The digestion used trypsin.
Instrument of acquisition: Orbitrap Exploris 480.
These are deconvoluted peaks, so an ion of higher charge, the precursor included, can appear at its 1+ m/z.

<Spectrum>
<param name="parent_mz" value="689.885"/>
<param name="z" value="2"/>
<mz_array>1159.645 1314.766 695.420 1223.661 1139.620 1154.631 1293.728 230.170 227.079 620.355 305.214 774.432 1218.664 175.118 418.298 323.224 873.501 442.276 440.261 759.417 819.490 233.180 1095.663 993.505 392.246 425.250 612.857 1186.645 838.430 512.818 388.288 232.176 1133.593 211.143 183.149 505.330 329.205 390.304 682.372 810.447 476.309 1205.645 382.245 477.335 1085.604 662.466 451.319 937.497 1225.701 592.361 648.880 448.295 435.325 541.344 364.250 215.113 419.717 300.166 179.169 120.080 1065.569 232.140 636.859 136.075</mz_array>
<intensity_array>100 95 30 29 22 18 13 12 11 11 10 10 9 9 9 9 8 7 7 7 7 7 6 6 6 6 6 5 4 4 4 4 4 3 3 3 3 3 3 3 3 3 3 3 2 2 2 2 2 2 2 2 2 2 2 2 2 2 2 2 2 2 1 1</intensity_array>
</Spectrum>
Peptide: [TMTpro]-SIDAM[Oxidation]VPIGR
Estimated confidence: good, 90%
Other candidates: none
Modifications: a TMTpro tag on the N-terminus and oxidation on M5 | Molecular formula: C53[13C]7H104N14[15N]2O18S | Calculated mass: 1377.7611 Da | Share of listed intensity explained: 24% | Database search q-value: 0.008
Labelled peaks:
mz,ion
695.420,y7-64
620.355,b3
305.214,whole tag
774.432,b5-64
175.118,y1
873.501,b6-64
442.276,y4
759.417,y7
392.246,b1
425.250,y4-17
1186.645,b9-18
838.430,b5
505.330,b2
810.447,y8-64
477.335,a2
937.497,b6
592.361,a3
541.344,y5
364.250,a1
215.113,y2-17
232.140,y2